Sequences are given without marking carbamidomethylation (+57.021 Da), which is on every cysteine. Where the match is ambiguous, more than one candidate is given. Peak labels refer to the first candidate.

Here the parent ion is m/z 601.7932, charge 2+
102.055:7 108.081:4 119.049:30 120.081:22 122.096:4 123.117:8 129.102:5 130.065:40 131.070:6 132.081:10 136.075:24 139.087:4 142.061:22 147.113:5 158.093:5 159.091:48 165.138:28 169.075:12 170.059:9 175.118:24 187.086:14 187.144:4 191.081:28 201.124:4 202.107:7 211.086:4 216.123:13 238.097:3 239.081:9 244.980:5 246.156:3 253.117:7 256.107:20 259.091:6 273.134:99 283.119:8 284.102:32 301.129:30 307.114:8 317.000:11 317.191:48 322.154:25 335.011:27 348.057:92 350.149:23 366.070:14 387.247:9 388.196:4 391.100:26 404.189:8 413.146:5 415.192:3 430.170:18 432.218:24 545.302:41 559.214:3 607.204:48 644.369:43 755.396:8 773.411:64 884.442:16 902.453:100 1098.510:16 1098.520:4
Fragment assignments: -
Sequence: unassigned
Precursor neutral mass: 1201.572 Da

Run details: Protease for the digest: trypsin. Note that the instrument was Q Exactive. Processing: isotope clusters collapsed and converted to charge 1; other peaks left as measured.